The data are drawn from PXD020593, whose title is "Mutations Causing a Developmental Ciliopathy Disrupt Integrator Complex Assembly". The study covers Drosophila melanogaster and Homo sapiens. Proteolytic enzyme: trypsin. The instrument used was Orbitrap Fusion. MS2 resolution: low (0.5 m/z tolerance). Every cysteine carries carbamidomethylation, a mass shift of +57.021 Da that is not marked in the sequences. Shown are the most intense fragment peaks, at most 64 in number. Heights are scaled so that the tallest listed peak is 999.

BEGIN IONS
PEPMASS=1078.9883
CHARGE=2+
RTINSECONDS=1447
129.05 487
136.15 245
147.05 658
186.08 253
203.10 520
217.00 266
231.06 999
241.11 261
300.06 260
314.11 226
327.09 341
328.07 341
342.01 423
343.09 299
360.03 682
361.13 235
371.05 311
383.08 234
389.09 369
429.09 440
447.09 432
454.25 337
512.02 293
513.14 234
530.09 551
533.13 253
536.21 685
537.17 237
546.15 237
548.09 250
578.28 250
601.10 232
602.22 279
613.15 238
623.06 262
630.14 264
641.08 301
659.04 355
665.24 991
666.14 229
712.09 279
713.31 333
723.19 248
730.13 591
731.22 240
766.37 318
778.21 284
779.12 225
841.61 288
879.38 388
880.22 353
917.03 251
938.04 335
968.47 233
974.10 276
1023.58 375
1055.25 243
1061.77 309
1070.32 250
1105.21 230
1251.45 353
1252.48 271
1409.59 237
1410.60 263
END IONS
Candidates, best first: {"TEESTEAGTEQDTLEFELK": "99%"}
Mods: none
Precursor error: -1.1 ppm
Explained intensity: 48%
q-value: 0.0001
Protein match: DNA-directed RNA polymerases I and III subunit RPAC1 (Polr1C, Q9VMX3)
Neutral mass: 2155.962 Da
Residues whose order the peaks leave open: T1-E2, E6-A7, G8-T9, E10-D12, E17-L18
Assigned peaks: 231.06 -> b2; 665.24 -> y5; 536.21 -> y4; 360.03 -> b3; 147.05 -> y1; 730.13 -> b7-H2O; 530.09 -> b5-H2O; 203.10 -> a2; 129.05 -> y1-H2O; 429.09 -> b4-H2O; 447.09 -> b4; 342.01 -> b3-H2O; 879.38 -> y7; 389.09 -> y3; 1251.45 -> y10; 778.21 -> y6; 1252.48 -> y10 isotope; 548.09 -> b5; 731.22 -> b7-H2O isotope; 1409.59 -> y12; 537.17 -> y4 isotope; 361.13 -> b3 isotope; 666.14 -> y5 isotope